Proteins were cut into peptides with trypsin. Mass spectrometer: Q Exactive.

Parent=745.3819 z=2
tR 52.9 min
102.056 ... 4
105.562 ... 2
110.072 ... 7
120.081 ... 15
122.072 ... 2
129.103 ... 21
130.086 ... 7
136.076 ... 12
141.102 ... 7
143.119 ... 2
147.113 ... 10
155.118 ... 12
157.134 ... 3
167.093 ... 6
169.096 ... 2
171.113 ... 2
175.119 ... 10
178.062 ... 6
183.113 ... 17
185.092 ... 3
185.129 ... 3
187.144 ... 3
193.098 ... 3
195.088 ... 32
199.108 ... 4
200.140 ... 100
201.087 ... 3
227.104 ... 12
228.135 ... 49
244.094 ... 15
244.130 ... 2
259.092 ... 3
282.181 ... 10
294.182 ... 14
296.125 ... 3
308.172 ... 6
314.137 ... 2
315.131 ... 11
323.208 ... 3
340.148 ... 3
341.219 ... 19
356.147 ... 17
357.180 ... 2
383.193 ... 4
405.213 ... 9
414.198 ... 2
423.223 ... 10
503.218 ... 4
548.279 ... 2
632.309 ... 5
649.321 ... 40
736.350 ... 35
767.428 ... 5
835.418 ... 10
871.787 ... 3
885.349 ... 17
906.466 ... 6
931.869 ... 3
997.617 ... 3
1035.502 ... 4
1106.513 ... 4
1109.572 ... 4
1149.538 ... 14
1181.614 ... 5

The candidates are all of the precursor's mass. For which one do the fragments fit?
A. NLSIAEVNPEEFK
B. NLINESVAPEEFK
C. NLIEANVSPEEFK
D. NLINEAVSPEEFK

D

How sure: secure, 99%
Assignments: {"immonium E": 102.056, "immonium F": 120.081, "y1-H2O+": 129.103, "y1-NH3+": 130.086, "int AV-CO": 143.119, "y1+": 147.113, "int AV": 171.113, "int SP": 185.092, "int PE-CO": 199.108, "a2+": 200.140, "int EA": 201.087, "int PE": 227.104, "b2+": 228.135, "int NE": 244.094, "int EE": 259.092, "y2+": 294.182, "int SPE-H2O": 296.125, "int SPE": 314.137, "int NEA": 315.131, "b3-H2O+": 323.208, "b3+": 341.219, "int PEE": 356.147, "int INE": 357.180, "y3-H2O+": 405.213, "int NEAV": 414.198, "y3+": 423.223, "y5+": 649.321, "y6+": 736.350, "y7+": 835.418, "y8+": 906.466, "y9+": 1035.502, "y10+": 1149.538}